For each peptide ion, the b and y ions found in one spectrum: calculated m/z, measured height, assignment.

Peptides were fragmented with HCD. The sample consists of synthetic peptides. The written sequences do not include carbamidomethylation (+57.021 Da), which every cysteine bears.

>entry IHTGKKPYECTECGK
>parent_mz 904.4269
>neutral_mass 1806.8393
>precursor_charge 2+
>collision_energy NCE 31
251.150 <61> "b2"
352.198 <28> "b3"
364.165 <38> "y3"
493.208 <15> "y4"
537.314 <23> "b5"
665.409 <24> "b6"
754.286 <18> "y6"
779.355 <35> "y13(2+)"
847.885 <50> "y14(2+)"
1143.445 <100> "y9"
1271.539 <32> "y10"
1456.656 <27> "y12"
1557.704 <48> "y13"

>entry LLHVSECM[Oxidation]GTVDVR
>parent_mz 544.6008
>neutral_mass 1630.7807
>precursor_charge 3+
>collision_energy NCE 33
175.119 <11> "y1"
227.175 <2> "b2"
244.645 <1> "y4(2+)"
274.187 <100> "y2"
295.169 <1> "y5(2+)"
340.192 <2> "b6(2+)"
364.234 <28> "b3"
389.214 <18> "y3"
397.197 <4> "y7(2+)"
420.208 <6> "b7(2+)"
463.303 <11> "b4"
477.213 <2> "y8(2+)"
488.283 <20> "y4"
493.725 <1> "b8(2+)"
522.236 <2> "b9(2+)"
550.335 <4> "b5"
572.760 <1> "b10(2+)"
585.250 <1> "y10(2+)"
589.330 <12> "y5"
646.352 <46> "y6"
679.377 <10> "b6"
793.387 <5> "y7"
839.408 <9> "b7"
953.418 <1> "y8"
986.443 <1> "b8"
1043.465 <1> "b9"
1144.513 <1> "b10"
1169.493 <1> "y10"

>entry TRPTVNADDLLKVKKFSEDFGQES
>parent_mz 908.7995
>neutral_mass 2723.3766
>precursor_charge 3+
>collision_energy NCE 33
106.050 <9> "y1"
235.092 <7> "y2"
258.156 <25> "b2"
335.188 <4> "b6(2+)"
363.151 <4> "y3"
370.706 <4> "b7(2+)"
420.173 <4> "y4"
428.220 <4> "b8(2+)"
456.257 <2> "b4"
485.733 <19> "b9(2+)"
542.275 <9> "b10(2+)"
555.325 <10> "b5"
567.241 <6> "y5"
598.817 <2> "b11(2+)"
662.865 <4> "b12(2+)"
669.368 <11> "b6"
712.399 <33> "b13(2+)"
740.405 <3> "b7"
776.446 <15> "b14(2+)"
821.428 <9> "y14(2+)"
840.494 <13> "b15(2+)"
855.432 <30> "b8"
914.028 <15> "b16(2+)"
957.544 <10> "b17(2+)"
970.459 <100> "b9"
1022.065 <12> "b18(2+)"
1079.579 <30> "b19(2+)"
1083.543 <46> "b10"
1085.537 <3> "y19(2+)"
1153.113 <17> "b20(2+)"
1173.506 <6> "y10"
1181.624 <26> "b21(2+)"
1196.627 <59> "b11"
1234.121 <4> "y22(2+)"
1245.653 <10> "b22(2+)"
1301.601 <5> "y11"
1324.722 <12> "b12"
1400.669 <5> "y12"
1423.790 <11> "b13"
1528.764 <4> "y13"
1551.885 <4> "b14"

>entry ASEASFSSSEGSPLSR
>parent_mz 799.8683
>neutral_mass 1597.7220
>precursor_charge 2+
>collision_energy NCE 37
159.076 <33> "b2"
175.119 <53> "y1"
262.151 <14> "y2"
288.119 <38> "b3"
359.156 <7> "b4"
446.188 <11> "b5"
472.288 <42> "y4"
616.341 <61> "y6"
680.289 <9> "b7"
745.384 <19> "y7"
832.416 <35> "y8"
919.448 <60> "y9"
1006.480 <100> "y10"
1153.548 <54> "y11"
1240.580 <46> "y12"
1311.618 <22> "y13"

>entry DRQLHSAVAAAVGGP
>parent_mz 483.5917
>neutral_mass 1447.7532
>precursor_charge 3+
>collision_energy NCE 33
116.071 <91> "y1"
173.092 <44> "y2"
230.114 <13> "y3"
272.135 <1> "b2"
325.672 <3> "b5(2+)"
329.182 <2> "y4"
369.188 <11> "b6(2+)"
400.219 <1> "y5"
404.707 <41> "b7(2+)"
454.241 <53> "b8(2+)"
468.749 <1> "y11(2+)"
471.256 <1> "y6"
489.759 <100> "b9(2+)"
513.278 <2> "b4"
525.278 <96> "b10(2+)"
560.797 <40> "b11(2+)"
589.320 <1> "y13(2+)"
610.331 <1> "b12(2+)"
638.841 <1> "b13(2+)"
650.337 <3> "b5"
667.352 <1> "b14(2+)"
737.369 <1> "b6"
808.406 <2> "b7"
907.474 <1> "b8"
978.512 <1> "b9"
1049.549 <1> "b10"
1120.586 <3> "b11"

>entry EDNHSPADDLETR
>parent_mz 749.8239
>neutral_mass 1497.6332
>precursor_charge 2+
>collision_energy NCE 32
175.119 <5> "y1"
245.077 <1> "b2"
276.167 <19> "y2"
359.120 <1> "b3"
405.209 <2> "y3"
458.722 <1> "y8(2+)"
496.179 <13> "b4"
502.238 <1> "y9(2+)"
518.293 <19> "y4"
570.768 <8> "y10(2+)"
583.211 <20> "b5"
627.789 <7> "y11(2+)"
633.320 <16> "y5"
685.303 <1> "y12(2+)"
748.347 <4> "y6"
819.384 <4> "y7"
866.328 <1> "b8"
916.437 <100> "y8"
981.354 <2> "b9"
1003.469 <46> "y9"
1094.438 <1> "b10"
1140.528 <3> "y10"
1223.481 <2> "b11"

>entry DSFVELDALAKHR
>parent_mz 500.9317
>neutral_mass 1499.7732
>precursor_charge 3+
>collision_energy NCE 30
156.593 <1> "y2(2+)"
175.119 <12> "y1"
203.066 <18> "b2"
220.640 <1> "y3(2+)"
256.159 <1> "y4(2+)"
312.178 <16> "y2"
312.701 <2> "y5(2+)"
348.219 <12> "y6(2+)"
350.135 <10> "b3"
405.733 <13> "y7(2+)"
440.273 <12> "y3"
449.203 <2> "b4"
462.275 <37> "y8(2+)"
511.310 <24> "y4"
526.796 <100> "y9(2+)"
576.330 <86> "y10(2+)"
578.246 <1> "b5"
595.309 <1> "b11(2+)"
624.394 <12> "y5"
649.864 <31> "y11(2+)"
693.380 <1> "y12(2+)"
695.431 <12> "y6"
810.458 <18> "y7"
923.542 <10> "y8"
1052.585 <6> "y9"

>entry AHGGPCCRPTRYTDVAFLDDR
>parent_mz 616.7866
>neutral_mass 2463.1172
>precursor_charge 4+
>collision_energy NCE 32
175.119 <17> "y1"
209.103 <54> "b2"
266.125 <4> "b3"
290.146 <50> "y2"
323.146 <1> "b4"
405.173 <3> "y3"
518.257 <3> "y4"
526.256 <1> "y9(2+)"
543.905 <4> "b14(3+)"
576.928 <2> "b15(3+)"
600.607 <2> "b16(3+)"
649.630 <2> "b17(3+)"
665.325 <5> "y5"
714.667 <6> "y17(3+)"
725.667 <7> "b19(3+)"
733.674 <8> "y18(3+)"
736.362 <4> "y6"
752.681 <100> "y19(3+)"
784.889 <2> "y13(2+)"
798.367 <2> "y20(3+)"
835.431 <7> "y7"
900.407 <3> "b16(2+)"

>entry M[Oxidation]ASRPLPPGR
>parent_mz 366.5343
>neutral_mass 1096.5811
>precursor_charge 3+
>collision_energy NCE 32
165.100 <1> "y3(2+)"
175.119 <44> "y1"
213.627 <22> "y4(2+)"
219.080 <2> "b2"
231.610 <6> "b4(2+)"
232.140 <6> "y2"
280.136 <2> "b5(2+)"
318.695 <1> "y6(2+)"
329.193 <100> "y3"
396.746 <4> "y7(2+)"
426.246 <84> "y4"
440.262 <31> "y8(2+)"
462.213 <7> "b4"
475.780 <38> "y9(2+)"
539.330 <5> "y5"
636.383 <42> "y6"
672.350 <8> "b6"

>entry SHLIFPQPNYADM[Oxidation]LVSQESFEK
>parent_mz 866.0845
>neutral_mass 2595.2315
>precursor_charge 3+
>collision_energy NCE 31
147.113 <28> "y1"
225.098 <45> "b2"
276.155 <7> "y2"
338.182 <81> "b3"
423.224 <21> "y3"
451.266 <51> "b4"
510.256 <33> "y4"
598.335 <76> "b5"
639.298 <27> "y5"
767.357 <20> "y6"
823.446 <58> "b7"
854.389 <100> "y7"
953.457 <59> "y8"
1034.542 <10> "b9"
1066.542 <26> "y9"
1328.604 <22> "y11"
1399.641 <10> "y12"

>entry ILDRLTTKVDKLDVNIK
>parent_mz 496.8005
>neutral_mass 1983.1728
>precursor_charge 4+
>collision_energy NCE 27
147.113 <10> "y1"
227.175 <7> "b2"
260.197 <7> "y2"
342.202 <1> "b3"
351.213 <3> "y6(2+)"
356.721 <1> "b6(2+)"
374.240 <1> "y3"
391.240 <2> "y10(3+)"
415.261 <3> "y7(2+)"
424.922 <3> "y11(3+)"
428.594 <1> "b11(3+)"
458.605 <2> "y12(3+)"
466.289 <4> "b12(3+)"
472.774 <3> "y8(2+)"
473.308 <5> "y4"
498.303 <1> "b4"
504.631 <4> "b13(3+)"
520.827 <1> "b9(2+)"
522.308 <9> "y9(2+)"
548.333 <7> "y14(3+)"
578.340 <3> "b10(2+)"
586.356 <7> "y10(2+)"
586.676 <55> "y15(3+)"
588.335 <9> "y5"
613.363 <4> "b16(3+)"
624.370 <100> "y16(3+)"
636.880 <5> "y11(2+)"
642.388 <10> "b11(2+)"
687.404 <3> "y12(2+)"
701.419 <5> "y6"
712.435 <2> "b6"
813.483 <1> "b7"
862.999 <4> "b15(2+)"

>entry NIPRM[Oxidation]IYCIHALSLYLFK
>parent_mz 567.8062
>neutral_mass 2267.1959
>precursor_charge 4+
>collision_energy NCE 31
147.113 <18> "y1"
204.136 <1> "y3(2+)"
228.134 <15> "b2"
294.181 <23> "y2"
325.187 <1> "b3"
342.210 <4> "y5(2+)"
407.265 <6> "y3"
546.316 <16> "y9(2+)"
570.329 <6> "y4"
602.858 <1> "y10(2+)"
648.679 <2> "y15(3+)"
681.030 <100> "y16(3+)"
682.873 <5> "y11(2+)"
764.405 <6> "y12(2+)"
770.445 <9> "y6"
883.529 <14> "y7"
954.566 <17> "y8"
1091.625 <5> "y9"

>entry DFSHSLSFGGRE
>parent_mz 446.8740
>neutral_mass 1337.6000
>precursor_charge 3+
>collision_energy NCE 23
148.060 <2> "y1"
209.606 <6> "y4(2+)"
263.103 <8> "b2"
283.140 <28> "y5(2+)"
326.656 <7> "y6(2+)"
344.158 <4> "b6(2+)"
361.183 <11> "y3"
387.674 <11> "b7(2+)"
418.204 <100> "y4"
461.209 <2> "b8(2+)"
487.194 <2> "b4"
489.719 <1> "b9(2+)"
495.244 <2> "y9(2+)"
538.760 <44> "y10(2+)"
565.273 <39> "y5"
574.226 <7> "b5"
612.294 <3> "y11(2+)"
652.305 <23> "y6"
687.310 <12> "b6"
765.389 <2> "y7"
774.342 <26> "b7"
852.421 <5> "y8"

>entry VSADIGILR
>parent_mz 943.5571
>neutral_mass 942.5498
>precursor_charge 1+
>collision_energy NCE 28
175.119 <16> "y1"
288.203 <3> "y2"
373.172 <2> "b4"
458.309 <2> "y4"
486.256 <3> "b5"
543.277 <6> "b6"
571.393 <100> "y5"
656.361 <6> "b7"
686.420 <2> "y6"
757.457 <1> "y7"
769.445 <2> "b8"